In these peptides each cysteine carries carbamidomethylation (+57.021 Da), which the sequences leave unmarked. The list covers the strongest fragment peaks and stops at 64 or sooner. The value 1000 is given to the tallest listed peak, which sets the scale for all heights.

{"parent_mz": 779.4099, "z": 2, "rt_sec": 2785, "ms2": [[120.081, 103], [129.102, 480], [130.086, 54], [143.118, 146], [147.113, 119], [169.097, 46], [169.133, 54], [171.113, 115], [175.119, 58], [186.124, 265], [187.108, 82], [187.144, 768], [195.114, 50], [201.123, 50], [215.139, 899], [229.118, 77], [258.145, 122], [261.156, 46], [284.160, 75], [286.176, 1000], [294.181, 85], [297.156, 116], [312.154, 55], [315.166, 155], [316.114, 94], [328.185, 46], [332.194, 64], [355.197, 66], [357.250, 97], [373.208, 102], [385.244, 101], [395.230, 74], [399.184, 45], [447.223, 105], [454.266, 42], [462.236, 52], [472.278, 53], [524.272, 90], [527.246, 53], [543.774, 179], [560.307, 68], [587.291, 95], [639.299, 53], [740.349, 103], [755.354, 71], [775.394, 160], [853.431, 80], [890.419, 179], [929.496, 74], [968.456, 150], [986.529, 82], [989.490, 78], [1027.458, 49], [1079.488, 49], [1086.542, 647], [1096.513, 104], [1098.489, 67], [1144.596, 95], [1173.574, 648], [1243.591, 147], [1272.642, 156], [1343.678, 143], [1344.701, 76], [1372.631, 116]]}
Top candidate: TLAVSPVDSQLDANK, 99%
Modifications: none
Explained intensity: 74%
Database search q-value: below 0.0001
Source protein: Choloylglycine hydrolase family protein (MXAN_5407, Q1D1B9)
Order not fixed by the main ion series: T1-L2, S9-Q10
Fragment assignments: y1 147.113, y2 261.156, y3 332.194, y4 447.223, y5 560.307, y7 775.394, y8 890.419, y9 989.490, y10 1086.542, y10^2+ 543.774, y11 1173.574, y11^2+ 587.291, y12 1272.642, y13 1343.678, b2 215.139, b3 286.176, b4 385.244, b5 472.278, y1-H2O 129.102, y1-NH3 130.086, y3-NH3 315.166, b5-H2O 454.266, a2 187.144, a4 357.250, internal AV-CO 143.118, internal VS-H2O 169.097, internal AV 171.113, internal VS 187.108, internal LD-CO 201.123, internal LD 229.118, internal AVS 258.145, internal VSP 284.160, internal PVD 312.154, internal AVSP 355.197, internal SPVD 399.184, internal PVDSQ 527.246

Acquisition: The sample was obtained from Myxococcus xanthus DK 1622. The peptides come from proteins digested with trypsin. Measured on Q Exactive.